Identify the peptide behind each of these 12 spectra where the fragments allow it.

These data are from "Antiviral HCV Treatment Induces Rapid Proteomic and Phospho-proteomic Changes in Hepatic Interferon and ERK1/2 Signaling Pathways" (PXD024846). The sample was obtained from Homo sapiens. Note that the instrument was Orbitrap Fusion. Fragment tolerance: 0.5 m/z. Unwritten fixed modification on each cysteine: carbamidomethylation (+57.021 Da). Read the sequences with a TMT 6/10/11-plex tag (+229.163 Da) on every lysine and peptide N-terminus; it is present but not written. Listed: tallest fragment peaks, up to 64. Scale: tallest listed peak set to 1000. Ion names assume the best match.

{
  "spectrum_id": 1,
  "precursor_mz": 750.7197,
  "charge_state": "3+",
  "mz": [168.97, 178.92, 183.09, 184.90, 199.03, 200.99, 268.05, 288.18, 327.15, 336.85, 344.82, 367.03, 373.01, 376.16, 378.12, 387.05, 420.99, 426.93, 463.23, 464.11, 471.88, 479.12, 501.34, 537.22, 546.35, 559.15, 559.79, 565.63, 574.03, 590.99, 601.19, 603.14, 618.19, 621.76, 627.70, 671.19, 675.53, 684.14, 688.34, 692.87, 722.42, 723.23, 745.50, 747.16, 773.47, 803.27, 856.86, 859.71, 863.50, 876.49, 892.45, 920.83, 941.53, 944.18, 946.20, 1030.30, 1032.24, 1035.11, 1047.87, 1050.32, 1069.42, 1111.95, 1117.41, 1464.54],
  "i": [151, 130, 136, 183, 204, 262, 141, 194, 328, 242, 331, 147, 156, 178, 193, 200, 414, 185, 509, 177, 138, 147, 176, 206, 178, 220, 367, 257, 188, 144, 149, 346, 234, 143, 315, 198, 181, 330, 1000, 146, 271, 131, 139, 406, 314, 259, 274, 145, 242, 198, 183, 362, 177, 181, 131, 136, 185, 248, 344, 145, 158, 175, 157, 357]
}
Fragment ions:
ion	m/z
y1+ +K	376.16
y2+ +S	463.23
y4+ +PQ	688.34
y4++	344.82
b3+ +IFL	603.14
b7++	574.03
b5-H3PO4+	773.47
y2+ iso1	464.11
Potential peptides:
  IFLS[Phospho]TFQSEAEPQSK, probability 0.70
  IFLST[Phospho]FQSEAEPQSK, probability 0.15
  IFLSTFQS[Phospho]EAEPQSK, probability 0.10

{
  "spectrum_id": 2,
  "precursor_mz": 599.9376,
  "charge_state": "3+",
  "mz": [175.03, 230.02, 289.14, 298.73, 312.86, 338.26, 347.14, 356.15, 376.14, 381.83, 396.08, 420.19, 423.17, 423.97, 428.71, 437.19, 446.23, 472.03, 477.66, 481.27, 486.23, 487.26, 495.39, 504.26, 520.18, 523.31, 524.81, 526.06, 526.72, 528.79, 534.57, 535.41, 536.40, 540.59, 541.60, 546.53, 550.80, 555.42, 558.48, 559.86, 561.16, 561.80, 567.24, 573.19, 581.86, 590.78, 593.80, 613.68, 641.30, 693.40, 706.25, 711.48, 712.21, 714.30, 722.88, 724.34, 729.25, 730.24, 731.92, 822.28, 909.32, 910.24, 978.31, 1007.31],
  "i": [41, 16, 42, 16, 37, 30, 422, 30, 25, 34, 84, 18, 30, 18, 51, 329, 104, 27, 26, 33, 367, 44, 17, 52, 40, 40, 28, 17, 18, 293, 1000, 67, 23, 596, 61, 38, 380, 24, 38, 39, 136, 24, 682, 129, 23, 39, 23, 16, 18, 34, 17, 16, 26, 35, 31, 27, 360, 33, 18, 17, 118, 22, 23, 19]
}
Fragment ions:
ion	m/z
y1+ +R	175.03
y2+ +N	289.14
y3+ +S	376.14
y6+ +PQQ	729.25
y8-H3PO4+	909.32
b4-H3PO4+	693.40
b4-H3PO4++	347.14
b4++ or b5-H3PO4++	396.08
b6-H3PO4++ or y4-H2O+	486.23
p-H3PO4+++	567.24
y6+ iso1	730.24
Potential peptides:
  TRHS[Phospho]PT[Phospho]PQQSNR, probability 0.90
  T[Phospho]RHSPT[Phospho]PQQSNR, probability 0.10
Mods: phosphorylation on S4 and phosphorylation on T6
Monoisotopic mass: 1796.7923 Da
Bond coverage: 4 of 11
Order taken from the database: T1-T6, P7-Q9

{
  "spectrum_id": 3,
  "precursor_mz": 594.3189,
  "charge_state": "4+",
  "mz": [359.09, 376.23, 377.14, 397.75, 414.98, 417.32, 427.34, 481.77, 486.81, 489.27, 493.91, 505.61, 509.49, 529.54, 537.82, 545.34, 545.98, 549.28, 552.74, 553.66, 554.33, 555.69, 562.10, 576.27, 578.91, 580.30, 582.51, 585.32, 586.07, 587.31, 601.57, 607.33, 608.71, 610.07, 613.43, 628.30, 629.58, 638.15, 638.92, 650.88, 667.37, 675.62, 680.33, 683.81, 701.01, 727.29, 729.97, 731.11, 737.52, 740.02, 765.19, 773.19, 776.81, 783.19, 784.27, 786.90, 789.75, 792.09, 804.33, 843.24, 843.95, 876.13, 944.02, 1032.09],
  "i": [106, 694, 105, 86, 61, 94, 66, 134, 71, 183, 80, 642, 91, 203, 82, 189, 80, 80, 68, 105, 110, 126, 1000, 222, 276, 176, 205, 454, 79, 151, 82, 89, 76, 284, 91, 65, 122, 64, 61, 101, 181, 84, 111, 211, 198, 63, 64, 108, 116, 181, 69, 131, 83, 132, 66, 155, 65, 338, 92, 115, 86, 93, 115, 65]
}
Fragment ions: no assignments
Potential peptides: none found

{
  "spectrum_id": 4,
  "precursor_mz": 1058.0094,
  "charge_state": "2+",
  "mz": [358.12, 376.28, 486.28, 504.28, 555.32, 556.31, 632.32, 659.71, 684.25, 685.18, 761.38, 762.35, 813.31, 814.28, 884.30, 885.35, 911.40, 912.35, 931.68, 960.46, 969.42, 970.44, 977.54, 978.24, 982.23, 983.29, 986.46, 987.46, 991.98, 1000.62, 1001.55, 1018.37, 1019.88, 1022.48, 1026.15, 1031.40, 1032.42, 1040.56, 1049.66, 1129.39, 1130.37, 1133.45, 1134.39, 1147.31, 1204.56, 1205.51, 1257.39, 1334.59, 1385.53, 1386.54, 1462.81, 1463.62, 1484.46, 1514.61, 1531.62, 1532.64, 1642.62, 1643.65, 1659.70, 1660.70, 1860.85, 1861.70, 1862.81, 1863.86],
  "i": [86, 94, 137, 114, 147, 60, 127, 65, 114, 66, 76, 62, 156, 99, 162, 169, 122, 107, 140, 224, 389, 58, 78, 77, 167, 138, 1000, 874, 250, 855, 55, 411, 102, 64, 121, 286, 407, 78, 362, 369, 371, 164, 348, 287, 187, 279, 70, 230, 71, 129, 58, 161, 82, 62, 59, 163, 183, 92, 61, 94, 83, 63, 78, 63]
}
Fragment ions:
ion	m/z
y1+ +K	376.28
y2+ +Q	504.28
y3+ +Q	632.32
y4+ +E	761.38
y6+ +PQ	986.46
y7+ +F	1133.45
y8+ +A	1204.56
y10+ +EE	1462.81
b1+ +Q	358.12
b5+	911.40
b6+ +A	982.23
b7+ +F	1129.39
y6-NH3+	969.42
y11-H3PO4+	1531.62
y12-H3PO4+	1659.70
b3-H3PO4+	555.32
b4-H3PO4+	684.25
b5-H3PO4+	813.31
b6-H3PO4+	884.30
b7-H3PO4+	1031.40
b10-H3PO4+	1385.53
b2+ or y2-H2O+	486.28
b3-H3PO4+ iso1	556.31
b4-H3PO4+ iso1	685.18
b5-H3PO4+ iso1	814.28
y6-NH3+ iso1	970.44
Potential peptides:
  QQS[Phospho]EEAFPQEQQK, probability 0.99
Mods: phosphorylation on S3
Monoisotopic mass: 2114.0087 Da
Bond coverage: 9 of 12
Order taken from the database: Q2-S3, P8-Q9

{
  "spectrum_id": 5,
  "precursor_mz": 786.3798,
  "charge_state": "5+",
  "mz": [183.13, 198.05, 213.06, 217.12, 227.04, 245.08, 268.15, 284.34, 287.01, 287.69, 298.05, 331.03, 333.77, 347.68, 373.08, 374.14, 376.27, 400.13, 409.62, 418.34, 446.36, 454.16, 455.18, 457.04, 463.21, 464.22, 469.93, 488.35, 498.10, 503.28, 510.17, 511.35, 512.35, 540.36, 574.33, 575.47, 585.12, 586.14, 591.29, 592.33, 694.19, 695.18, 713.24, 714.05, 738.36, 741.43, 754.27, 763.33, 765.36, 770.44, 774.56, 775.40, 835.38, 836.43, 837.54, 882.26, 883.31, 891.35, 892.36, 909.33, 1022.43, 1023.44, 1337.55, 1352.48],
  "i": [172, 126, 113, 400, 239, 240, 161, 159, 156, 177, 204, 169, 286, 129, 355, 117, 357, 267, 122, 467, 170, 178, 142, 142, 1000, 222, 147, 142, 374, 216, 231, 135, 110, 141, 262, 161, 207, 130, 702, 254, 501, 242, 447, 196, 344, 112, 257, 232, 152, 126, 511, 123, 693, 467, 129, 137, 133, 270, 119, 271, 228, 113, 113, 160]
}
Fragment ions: no assignments
Potential peptides: not identified

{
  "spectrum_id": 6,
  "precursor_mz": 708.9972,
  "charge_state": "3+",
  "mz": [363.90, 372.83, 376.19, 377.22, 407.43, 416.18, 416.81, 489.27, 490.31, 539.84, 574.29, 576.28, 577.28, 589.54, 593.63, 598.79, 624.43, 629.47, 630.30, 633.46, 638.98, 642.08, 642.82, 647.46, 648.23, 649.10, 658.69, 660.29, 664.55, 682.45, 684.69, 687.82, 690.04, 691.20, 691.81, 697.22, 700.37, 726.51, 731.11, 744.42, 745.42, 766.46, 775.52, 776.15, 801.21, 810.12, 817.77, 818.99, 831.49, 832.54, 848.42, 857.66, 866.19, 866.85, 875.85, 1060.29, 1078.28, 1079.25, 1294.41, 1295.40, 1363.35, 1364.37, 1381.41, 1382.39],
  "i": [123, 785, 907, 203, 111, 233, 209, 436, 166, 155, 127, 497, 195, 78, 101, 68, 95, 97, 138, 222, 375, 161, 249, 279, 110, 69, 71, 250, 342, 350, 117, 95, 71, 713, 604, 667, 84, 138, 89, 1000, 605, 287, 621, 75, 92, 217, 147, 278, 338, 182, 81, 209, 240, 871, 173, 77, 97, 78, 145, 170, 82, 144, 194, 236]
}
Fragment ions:
ion	m/z
y1+ +K	376.19
y2+ +L	489.27
y3+ +S	576.28
y4+ +A	647.46
y5+ +P	744.42
y5++	372.83
y6+ +S	831.49
y6++	416.18
y12++	697.22
b8+	1078.28
b8++	539.84
b10+ +SE	1294.41
b11+ +S	1381.41
b11++	691.20
b13++ +PA	775.52
b14++ +S	818.99
b15++ +L	875.85
y4-NH3+	630.30
b8-H2O+	1060.29
b9-H2O++	574.29
b10-H3PO4++	598.79
b11-H2O++	682.45
b13-H2O++	766.46
y1+ iso1	377.22
y2+ iso1	490.31
y3+ iso1	577.28
y5+ iso1	745.42
y6+ iso1	832.54
b8+ iso1	1079.25
Potential peptides:
  STS[Phospho]M[Oxidation]DSGSSESPASLK, probability 0.30
  STSM[Oxidation]DS[Phospho]GSSESPASLK, probability 0.30
  S[Phospho]TSM[Oxidation]DSGSSESPASLK, probability 0.20
  ST[Phospho]SM[Oxidation]DSGSSESPASLK, probability 0.15

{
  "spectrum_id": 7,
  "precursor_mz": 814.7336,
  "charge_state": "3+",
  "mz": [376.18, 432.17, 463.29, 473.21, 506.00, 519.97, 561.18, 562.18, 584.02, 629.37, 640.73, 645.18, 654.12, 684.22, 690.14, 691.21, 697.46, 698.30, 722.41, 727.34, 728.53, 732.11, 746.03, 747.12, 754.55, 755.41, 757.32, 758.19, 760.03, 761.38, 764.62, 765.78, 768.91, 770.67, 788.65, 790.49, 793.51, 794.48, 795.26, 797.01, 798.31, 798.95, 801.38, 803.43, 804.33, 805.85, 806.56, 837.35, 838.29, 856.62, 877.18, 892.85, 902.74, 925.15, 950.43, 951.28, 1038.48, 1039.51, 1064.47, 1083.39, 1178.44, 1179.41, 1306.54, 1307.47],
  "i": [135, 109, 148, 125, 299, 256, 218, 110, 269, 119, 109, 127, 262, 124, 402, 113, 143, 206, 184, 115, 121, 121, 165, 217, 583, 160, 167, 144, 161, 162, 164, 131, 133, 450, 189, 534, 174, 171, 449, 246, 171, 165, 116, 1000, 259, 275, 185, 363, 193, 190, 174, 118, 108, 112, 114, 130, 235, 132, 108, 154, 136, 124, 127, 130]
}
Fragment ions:
ion	m/z
y3+ +QER	432.17
y4+ +E	561.18
y6+ +FE	837.35
y7+ +L	950.43
y8+ +N	1064.47
y9+ +N	1178.44
y10+ +Q	1306.54
y10++	654.12
b4+	629.37
b5+ +Q	757.32
b6+ +V	856.62
b11++	747.12
b12++ +L	803.43
b13++ +F	877.18
b8-H3PO4+	1038.48
b9-H3PO4++	584.02
b10-H3PO4++	640.73
b12-H3PO4++	754.55
y5+ or b10++	690.14
y6+ iso1	838.29
b8-H3PO4+ iso1	1039.51
y9+ iso1	1179.41
y10+ iso1	1307.47
Potential peptides:
  NITAQVS[Phospho]IQNNLFEEQER, probability 0.99
Mods: phosphorylation on S7
Monoisotopic mass: 2441.1791 Da
Bond coverage: 11 of 17
Order taken from the database: N1-A4, S7-I8, Q16-R18

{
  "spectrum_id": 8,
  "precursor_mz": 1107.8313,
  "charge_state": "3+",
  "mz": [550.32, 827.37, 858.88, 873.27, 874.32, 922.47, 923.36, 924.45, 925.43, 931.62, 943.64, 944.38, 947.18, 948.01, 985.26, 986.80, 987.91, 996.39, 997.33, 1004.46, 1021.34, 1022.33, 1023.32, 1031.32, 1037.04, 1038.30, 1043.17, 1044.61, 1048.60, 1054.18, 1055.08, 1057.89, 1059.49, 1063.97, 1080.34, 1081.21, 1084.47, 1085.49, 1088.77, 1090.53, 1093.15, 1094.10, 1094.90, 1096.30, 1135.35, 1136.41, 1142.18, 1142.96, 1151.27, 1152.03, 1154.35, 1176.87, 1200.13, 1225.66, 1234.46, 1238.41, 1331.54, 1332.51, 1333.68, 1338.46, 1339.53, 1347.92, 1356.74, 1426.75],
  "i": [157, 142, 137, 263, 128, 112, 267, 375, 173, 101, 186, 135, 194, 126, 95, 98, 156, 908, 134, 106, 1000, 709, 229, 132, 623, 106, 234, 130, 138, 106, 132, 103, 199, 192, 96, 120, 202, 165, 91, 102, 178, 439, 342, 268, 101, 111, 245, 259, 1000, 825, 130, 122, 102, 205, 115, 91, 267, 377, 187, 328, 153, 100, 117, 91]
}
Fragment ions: no assignments
Potential peptides: unidentified

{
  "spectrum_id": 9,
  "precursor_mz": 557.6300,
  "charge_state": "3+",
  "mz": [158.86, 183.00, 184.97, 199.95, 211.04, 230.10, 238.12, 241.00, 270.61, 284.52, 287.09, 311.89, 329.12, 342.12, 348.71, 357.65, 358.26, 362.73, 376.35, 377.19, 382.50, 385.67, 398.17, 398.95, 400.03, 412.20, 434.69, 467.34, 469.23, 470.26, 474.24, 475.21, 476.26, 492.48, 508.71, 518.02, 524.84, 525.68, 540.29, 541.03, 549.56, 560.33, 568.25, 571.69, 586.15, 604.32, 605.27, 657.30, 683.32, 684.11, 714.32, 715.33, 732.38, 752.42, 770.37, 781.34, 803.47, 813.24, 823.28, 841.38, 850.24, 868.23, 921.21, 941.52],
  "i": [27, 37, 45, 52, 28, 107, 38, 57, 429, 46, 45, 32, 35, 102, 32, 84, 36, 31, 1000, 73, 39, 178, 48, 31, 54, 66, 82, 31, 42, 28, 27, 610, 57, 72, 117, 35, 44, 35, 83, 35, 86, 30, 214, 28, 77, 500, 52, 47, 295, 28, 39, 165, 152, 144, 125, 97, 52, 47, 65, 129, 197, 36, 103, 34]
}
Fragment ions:
ion	m/z
y1+ +K	376.35
y2+ +V	475.21
y2++	238.12
y3+ +E	604.32
y4+ +Q	732.38
y5+ +A	803.47
b1+ +G	287.09
b5+	781.34
b6++ +S	434.69
y4-NH3+	715.33
b3-H3PO4+	469.23
b4-H3PO4+	568.25
b5-H3PO4+	683.32
b5-H3PO4++	342.12
b6-H3PO4+	770.37
b6-H3PO4++	385.67
b7-H3PO4+	841.38
b9-H3PO4++	549.56
y1+ iso1	377.19
y2+ iso1	476.26
y3+ iso1	605.27
Potential peptides:
  GLS[Phospho]VDSAQEVK, probability 0.99
Mods: phosphorylation on S3
Monoisotopic mass: 1669.8694 Da
Bond coverage: 7 of 10
Order taken from the database: L2-D5

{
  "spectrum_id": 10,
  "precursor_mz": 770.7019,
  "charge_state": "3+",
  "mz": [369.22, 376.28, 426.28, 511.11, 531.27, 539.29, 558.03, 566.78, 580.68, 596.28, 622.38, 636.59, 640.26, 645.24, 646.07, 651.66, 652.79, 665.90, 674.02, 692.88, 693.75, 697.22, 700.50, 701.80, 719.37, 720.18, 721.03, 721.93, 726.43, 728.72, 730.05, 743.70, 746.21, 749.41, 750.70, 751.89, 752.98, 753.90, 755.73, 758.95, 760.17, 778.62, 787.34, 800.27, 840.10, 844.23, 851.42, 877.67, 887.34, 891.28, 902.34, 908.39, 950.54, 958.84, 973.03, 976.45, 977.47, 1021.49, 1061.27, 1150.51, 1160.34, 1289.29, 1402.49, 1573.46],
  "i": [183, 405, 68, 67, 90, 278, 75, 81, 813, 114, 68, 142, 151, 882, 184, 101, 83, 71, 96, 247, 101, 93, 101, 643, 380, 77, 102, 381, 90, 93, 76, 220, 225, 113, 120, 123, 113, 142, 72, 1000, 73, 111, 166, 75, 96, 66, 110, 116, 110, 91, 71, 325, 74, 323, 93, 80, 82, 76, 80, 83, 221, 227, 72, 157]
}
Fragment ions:
ion	m/z
y1+ +K	376.28
y2+ +Y	539.29
y3+ +T	640.26
y4++ +P	369.22
y5+ +N	851.42
y5++	426.28
y6+ +G	908.39
y7+ +I	1021.49
y7++	511.11
y8+ +E	1150.51
y11++ +M[Oxidation]NV	755.73
b2+ +M[Oxidation]T[Phospho]	558.03
b5+ +NGA	800.27
b7+ +M[Oxidation]N	1061.27
b8+ +V	1160.34
b8++	580.68
b9+ +E	1289.29
b9++	645.24
b10+ +I	1402.49
b10++	701.80
b11++ +G	730.05
b12+ +N	1573.46
b12++	787.34
y3-H2O+	622.38
y4-H2O+	719.37
y6-NH3+	891.28
y8-H2O++	566.78
b9-H3PO4++	596.28
b10-H2O++	692.88
y4-H2O+ iso1	720.18
Potential peptides:
  M[Oxidation]T[Phospho]NGAM[Oxidation]NVEIGNPTYK, probability 0.99
Mods: oxidation on M1, phosphorylation on T2 and oxidation on M6
Monoisotopic mass: 2309.0839 Da
Bond coverage: 11 of 15
Order taken from the database: M1-T2, N3-A5, M6-N7

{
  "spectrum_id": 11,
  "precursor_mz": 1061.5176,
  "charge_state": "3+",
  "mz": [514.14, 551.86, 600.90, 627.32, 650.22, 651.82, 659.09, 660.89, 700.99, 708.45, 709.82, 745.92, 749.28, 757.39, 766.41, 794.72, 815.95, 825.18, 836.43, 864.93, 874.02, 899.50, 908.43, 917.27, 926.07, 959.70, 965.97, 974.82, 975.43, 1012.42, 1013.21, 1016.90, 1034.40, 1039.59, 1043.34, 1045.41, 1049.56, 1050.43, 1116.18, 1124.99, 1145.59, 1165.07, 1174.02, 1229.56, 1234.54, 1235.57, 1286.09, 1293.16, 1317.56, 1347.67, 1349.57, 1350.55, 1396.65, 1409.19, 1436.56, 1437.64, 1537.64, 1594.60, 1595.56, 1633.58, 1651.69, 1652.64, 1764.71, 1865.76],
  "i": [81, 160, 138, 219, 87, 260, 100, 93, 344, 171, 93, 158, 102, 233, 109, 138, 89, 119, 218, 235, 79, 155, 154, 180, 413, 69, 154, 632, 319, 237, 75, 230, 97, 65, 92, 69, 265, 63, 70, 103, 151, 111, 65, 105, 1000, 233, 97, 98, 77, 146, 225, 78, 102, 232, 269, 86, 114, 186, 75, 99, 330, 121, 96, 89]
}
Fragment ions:
ion	m/z
y7+	749.28
y8+ +S	836.43
y12+	1234.54
y13+ +D	1349.57
y14+ +S	1436.56
y15+ +T	1537.64
y16+ +G	1594.60
y17+ +G	1651.69
y18+ +L	1764.71
y19+ +T	1865.76
y25++	1229.56
y26++ +L	1286.09
b10+	1317.56
b12++ +TL	766.41
b16++	917.27
b17++ +D	974.82
b21++	1174.02
b26++	1396.65
b3-H3PO4+	514.14
b4-H3PO4+	627.32
b11-H3PO4++	660.89
b11-H2O++	700.99
b13-H3PO4++	745.92
b15-H3PO4++	825.18
b15-H2O++	864.93
b16-H2O++	908.43
b17-H3PO4++	926.07
b17-H2O++	965.97
b21-H3PO4++	1124.99
b21-H2O++	1165.07
b26-H3PO4++	1347.67
b11++ or y14-H2O++	709.82
y12+ iso1	1235.57
y13+ iso1	1350.55
y14+ iso1	1437.64
y16+ iso1	1595.56
y17+ iso1	1652.64
Potential peptides:
  SQS[Phospho]LPHSATVTLGGTSDPSTLSSSALSER, probability 0.50
  S[Phospho]QSLPHSATVTLGGTSDPSTLSSSALSER, probability 0.45

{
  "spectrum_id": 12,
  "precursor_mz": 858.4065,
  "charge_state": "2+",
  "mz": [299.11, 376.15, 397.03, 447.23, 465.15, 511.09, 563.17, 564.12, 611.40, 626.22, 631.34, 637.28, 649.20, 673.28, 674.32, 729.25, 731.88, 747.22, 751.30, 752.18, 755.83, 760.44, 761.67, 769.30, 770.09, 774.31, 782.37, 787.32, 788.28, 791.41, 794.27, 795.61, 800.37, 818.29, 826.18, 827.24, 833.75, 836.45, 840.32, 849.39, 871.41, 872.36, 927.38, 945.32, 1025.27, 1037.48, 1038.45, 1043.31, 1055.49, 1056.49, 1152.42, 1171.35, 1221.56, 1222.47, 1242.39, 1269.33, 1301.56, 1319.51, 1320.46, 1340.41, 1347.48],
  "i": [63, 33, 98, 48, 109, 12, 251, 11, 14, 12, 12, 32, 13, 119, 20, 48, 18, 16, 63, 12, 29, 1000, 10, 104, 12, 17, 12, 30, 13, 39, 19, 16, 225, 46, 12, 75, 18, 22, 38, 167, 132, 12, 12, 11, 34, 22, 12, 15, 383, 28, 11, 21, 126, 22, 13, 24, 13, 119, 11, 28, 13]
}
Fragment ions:
ion	m/z
y1+ +K	376.15
y2+ +A	447.23
y4+ +PE	673.28
y6+ +PT	871.41
y8+ +PS	1055.49
y10+ +PS[Phospho]	1319.51
b1+ +S[Phospho]	397.03
b7+	1043.31
b9+ +PE	1269.33
b10+ +A	1340.41
y8-H2O+	1037.48
y10-H3PO4+	1221.56
b3-H3PO4+	563.17
b5-H3PO4+	747.22
b5-H2O+	827.24
b7-H3PO4+	945.32
b7-H2O+	1025.27
b9-H3PO4+	1171.35
b10-H3PO4+	1242.39
p-H2O++	849.39
b3-H3PO4+ iso1	564.12
y4+ iso1	674.32
y6+ iso1	872.36
y8+ iso1	1056.49
y10+ iso1	1320.46
Potential peptides:
  S[Phospho]PS[Phospho]PSPTPEAK, probability 0.95
Mods: phosphorylation on S1 and phosphorylation on S3
Monoisotopic mass: 1714.7986 Da
Bond coverage: 6 of 10
Order taken from the database: P2-S3, P4-S5, P6-T7, P8-E9